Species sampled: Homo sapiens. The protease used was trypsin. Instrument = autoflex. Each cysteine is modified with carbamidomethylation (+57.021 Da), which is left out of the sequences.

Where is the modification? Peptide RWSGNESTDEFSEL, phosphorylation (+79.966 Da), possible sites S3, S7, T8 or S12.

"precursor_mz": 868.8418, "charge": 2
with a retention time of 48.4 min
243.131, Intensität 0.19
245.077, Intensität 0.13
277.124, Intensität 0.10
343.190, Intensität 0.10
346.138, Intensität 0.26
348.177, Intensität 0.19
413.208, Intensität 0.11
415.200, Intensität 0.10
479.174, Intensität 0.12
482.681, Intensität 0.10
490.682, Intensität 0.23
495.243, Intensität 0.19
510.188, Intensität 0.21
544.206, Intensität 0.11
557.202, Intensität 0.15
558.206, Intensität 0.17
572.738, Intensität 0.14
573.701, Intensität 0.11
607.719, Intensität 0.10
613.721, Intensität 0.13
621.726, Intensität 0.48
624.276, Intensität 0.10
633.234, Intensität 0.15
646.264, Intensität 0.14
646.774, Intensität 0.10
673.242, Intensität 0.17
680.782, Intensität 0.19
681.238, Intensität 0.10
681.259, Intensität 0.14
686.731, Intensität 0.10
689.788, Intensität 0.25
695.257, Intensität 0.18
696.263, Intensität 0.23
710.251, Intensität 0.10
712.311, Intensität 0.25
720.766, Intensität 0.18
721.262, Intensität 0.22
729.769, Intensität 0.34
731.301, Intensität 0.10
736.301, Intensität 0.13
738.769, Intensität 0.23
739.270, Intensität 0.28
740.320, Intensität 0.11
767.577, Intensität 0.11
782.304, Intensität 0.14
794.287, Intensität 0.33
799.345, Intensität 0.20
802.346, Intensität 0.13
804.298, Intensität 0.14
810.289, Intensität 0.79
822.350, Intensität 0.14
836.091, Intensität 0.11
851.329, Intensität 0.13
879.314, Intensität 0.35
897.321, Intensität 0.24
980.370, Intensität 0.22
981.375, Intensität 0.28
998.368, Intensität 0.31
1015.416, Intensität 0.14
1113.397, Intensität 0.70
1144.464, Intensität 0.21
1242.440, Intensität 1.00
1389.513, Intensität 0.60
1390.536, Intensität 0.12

ion(s): b3 at 510.188, b5 at 681.259 and b6 at 810.289 | fits: S3 | does not fit: S7. The observation of b3 at 510.188, b6 at 810.289 and b7 at 897.321 is consistent with S3 and inconsistent with T8. ion(s): b6 at 810.289, b9 at 1113.397 and b10 at 1242.440 | fits: S3 | does not fit: S12. It sits on S3: RWS(ph)GNESTDEFSEL.

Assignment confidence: confident, 99%
Fragment assignments: y2-H2O 243.131, int DE 245.077, b2 343.190, y3 348.177, int DEFS 479.174, b8-H2O++ 490.682, y4 495.243, b3 510.188, b9++ 557.202, b10-H3PO4++ 572.738, b10++ 621.726, y5 624.276, b11-H3PO4++ 646.264, b5 681.259, b12-H3PO4++ 689.788, b11++ 695.257, b6-H3PO4 712.311, b12-H2O++ 729.769, b12++ 738.769, b12++ isotope 739.270, b13-H2O++ 794.287, b7-H3PO4 799.345, b6 810.289, y7-H2O 822.350, b7-H2O 879.314, b7 897.321, b8-H2O 980.370, b8-H2O isotope 981.375, b8 998.368, b9-H3PO4 1015.416, b9 1113.397, b10-H3PO4 1144.464, b10 1242.440, b11 1389.513